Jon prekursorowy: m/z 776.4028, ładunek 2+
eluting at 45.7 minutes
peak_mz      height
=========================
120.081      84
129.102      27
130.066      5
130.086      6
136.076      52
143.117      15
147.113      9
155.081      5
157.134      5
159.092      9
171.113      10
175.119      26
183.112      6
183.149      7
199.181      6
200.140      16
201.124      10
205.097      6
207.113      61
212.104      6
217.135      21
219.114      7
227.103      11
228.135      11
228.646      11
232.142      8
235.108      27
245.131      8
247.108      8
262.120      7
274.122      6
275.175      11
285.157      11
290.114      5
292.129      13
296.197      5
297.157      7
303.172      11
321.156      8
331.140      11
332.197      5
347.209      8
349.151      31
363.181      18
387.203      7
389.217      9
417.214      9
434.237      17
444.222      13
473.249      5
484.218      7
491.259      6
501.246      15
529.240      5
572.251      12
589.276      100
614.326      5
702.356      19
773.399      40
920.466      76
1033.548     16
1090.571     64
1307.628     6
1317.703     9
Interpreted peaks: 175.12: y1, 232.14: y2, 363.18: y3, 589.28: y5, 702.36: y6, 773.40: y7, 387.20: y7²⁺, 920.47: y8, 1033.55: y9, 1090.57: y10, 1317.70: y13, 235.11: b2, 292.13: b3, 349.15: b4, 572.25: y5-NH3, 274.12: b3-H2O, 331.14: b4-H2O, 444.22: b5-H2O, 501.25: b6-H2O, 614.33: b7-H2O, 207.11: a2, 321.16: a4, 143.12: internal GI-CO, 171.11: internal GI, 205.10: internal FG, 219.11: internal FA, 227.10: internal PE, 228.14: internal GGI, 262.12: internal FGG, 285.16: internal GGIG, 332.20: internal IFA, 389.22: internal GIFA, 120.08: imm(F)
Candidate sequences:
- SFGGIGIFAIPEMGR	very high
Mods: none
Bond coverage: 12 of 14
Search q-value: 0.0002
Residues the ladder does not order: S1-F2, P11-E12

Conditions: Digestion was done with trypsin. MS2 spectra: HCD, acquired on Q Exactive HF.